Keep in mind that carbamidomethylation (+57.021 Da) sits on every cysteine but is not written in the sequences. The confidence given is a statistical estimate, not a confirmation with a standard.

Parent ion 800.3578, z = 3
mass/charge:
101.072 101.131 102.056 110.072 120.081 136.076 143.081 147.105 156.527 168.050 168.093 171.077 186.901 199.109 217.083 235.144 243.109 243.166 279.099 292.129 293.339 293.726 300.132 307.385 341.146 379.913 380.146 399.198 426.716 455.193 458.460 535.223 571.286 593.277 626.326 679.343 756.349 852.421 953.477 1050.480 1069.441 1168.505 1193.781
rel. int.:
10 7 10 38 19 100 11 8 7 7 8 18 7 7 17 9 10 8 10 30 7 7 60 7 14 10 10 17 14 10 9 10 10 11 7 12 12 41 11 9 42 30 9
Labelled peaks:
ion	m/z
Y immonium	136.076
y3	300.132
b9	1069.441
y8	852.421
H immonium	110.072
b10	1168.505
internal ES	217.083
y4	399.198
y8(2+)	426.716
internal PEN	341.146
b5	593.277
y9	953.477
b2	243.109
internal YDT	380.146
Q immonium	101.072
internal YD	279.099
b9(2+)	535.223
E immonium	102.056
b18(2+)	1050.480
internal TP	199.109
y6	626.326
Suggested sequence: NQNVHMESEVYDTPENIVHGS [probable]
Mods: none | Error: +0.8 ppm | Matched intensity: 67% | Source protein: Hexokinase-1 (HK1, P19367) | Observed mass: 2398.052 Da | Peptide ends: one end was not made by the enzyme

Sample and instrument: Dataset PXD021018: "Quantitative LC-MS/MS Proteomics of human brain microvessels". Sample origin: Homo sapiens. Sample conditions: material: brain microvessels; extract: tryptic peptides (FASP). Protease: trypsin. Spectra were recorded on Q Exactive HF using HCD fragmentation.